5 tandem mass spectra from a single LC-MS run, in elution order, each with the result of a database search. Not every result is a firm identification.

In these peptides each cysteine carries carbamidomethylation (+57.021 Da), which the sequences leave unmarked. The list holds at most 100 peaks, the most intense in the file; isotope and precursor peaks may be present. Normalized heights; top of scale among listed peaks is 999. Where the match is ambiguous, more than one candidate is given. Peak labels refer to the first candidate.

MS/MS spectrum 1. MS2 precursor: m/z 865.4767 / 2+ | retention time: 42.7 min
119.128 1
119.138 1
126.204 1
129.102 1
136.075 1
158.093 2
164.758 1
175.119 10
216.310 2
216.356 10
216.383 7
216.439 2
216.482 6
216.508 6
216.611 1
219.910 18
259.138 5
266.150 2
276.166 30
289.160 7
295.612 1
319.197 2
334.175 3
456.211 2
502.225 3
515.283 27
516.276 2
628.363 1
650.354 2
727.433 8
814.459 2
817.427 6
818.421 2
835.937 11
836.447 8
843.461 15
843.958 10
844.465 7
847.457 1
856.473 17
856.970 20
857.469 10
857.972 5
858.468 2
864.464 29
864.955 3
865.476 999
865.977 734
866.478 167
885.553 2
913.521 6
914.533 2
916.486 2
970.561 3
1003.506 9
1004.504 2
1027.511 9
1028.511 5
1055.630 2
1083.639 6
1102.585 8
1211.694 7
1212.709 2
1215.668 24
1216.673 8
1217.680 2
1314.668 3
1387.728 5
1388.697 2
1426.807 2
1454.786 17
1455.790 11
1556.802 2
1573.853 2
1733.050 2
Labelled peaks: no assignments
Suggested sequence: unassigned
Precursor neutral mass: 1728.939 Da

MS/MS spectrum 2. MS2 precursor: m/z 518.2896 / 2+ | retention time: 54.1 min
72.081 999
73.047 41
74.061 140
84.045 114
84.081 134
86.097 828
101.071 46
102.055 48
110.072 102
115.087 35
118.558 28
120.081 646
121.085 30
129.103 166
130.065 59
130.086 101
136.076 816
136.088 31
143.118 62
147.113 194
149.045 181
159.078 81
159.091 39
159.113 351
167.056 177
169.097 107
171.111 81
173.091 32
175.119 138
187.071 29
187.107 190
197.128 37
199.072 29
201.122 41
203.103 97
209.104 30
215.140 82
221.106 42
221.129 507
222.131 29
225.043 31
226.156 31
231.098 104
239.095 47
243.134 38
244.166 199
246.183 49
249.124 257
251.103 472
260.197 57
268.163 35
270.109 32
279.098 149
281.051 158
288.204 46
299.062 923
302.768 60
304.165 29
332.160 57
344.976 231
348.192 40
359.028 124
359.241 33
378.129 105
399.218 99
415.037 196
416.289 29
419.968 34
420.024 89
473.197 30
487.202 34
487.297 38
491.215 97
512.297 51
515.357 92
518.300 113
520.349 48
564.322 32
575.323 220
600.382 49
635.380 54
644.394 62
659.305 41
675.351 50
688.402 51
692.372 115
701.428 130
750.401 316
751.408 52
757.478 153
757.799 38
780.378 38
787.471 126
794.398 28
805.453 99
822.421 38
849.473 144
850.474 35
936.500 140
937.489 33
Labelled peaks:
147.113 y1
246.183 y2
416.289 y4
515.357 y5
644.394 y6
757.478 y7
279.098 b2
129.103 y1-H2O
130.086 y1-NH3
659.305 b6-H2O
251.103 a2
72.081 immonium V
84.045 immonium E-H2O
84.081 immonium K-NH3
86.097 immonium L/I
102.055 immonium E
136.076 immonium Y
Suggested sequence: DYLEVGIVK
Estimated probability: 85%
Precursor mass error: -0.2 ppm
Cleavages seen: 6 of 8
Species: Drosophila melanogaster
Precursor neutral mass: 1034.565 Da

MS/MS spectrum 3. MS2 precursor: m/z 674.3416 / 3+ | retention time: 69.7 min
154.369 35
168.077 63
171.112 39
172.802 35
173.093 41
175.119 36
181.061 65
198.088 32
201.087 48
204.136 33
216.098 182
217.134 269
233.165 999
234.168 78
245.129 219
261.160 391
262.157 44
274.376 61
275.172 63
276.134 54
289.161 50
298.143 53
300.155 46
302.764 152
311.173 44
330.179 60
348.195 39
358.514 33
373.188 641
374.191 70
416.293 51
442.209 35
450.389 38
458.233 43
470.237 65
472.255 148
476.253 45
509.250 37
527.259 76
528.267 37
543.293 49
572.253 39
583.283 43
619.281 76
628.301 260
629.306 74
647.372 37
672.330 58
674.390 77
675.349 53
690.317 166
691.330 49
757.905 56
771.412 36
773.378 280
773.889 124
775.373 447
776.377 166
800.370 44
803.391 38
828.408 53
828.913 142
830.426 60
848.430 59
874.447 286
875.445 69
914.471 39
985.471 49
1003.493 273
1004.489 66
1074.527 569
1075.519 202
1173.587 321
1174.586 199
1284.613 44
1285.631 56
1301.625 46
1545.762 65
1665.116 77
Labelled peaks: no assignments
Suggested sequence: none found
Precursor neutral mass: 2020.003 Da

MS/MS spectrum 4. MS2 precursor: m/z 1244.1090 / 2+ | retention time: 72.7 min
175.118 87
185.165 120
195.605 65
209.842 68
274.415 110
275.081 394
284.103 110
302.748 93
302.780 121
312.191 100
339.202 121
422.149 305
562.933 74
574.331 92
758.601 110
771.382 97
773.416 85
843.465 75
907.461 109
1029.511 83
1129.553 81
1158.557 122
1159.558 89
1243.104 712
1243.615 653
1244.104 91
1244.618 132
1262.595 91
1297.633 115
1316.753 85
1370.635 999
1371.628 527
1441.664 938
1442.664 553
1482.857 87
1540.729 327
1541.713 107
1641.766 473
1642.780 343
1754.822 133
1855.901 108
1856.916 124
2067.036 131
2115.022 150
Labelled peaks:
175.118 y1
771.382 y6
1158.557 y9
1370.635 y11
1441.664 y12
1540.729 y13
1641.766 y14
1855.901 y16
275.081 b2
422.149 b3
1029.511 b9-NH3
1244.104 prec++
312.191 int(PIT)
1159.558 y9 iso1
1371.628 y11 iso1
1442.664 y12 iso1
1642.780 y14 iso1
1856.916 y16 iso1
Suggested sequence: CNFPITLTVAPDLCNPQNAWR
Estimated probability: 90%
Precursor mass error: +8.0 ppm
Cleavages seen: 10 of 20
Precursor neutral mass: 2486.203 Da

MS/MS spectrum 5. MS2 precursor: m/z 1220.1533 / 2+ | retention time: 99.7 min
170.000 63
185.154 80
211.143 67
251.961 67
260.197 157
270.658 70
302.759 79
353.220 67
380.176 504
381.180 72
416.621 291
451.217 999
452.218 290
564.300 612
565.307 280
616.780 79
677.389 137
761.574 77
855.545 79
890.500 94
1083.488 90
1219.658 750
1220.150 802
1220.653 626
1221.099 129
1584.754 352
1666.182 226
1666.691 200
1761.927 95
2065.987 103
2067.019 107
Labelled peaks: no assignments
Suggested sequence: unidentified
Precursor neutral mass: 2438.292 Da

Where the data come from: Sample organism: Drosophila melanogaster. Recorded for this sample: material: flight muscle. Proteins were cut into peptides with trypsin. Measured on Q Exactive HF (HCD).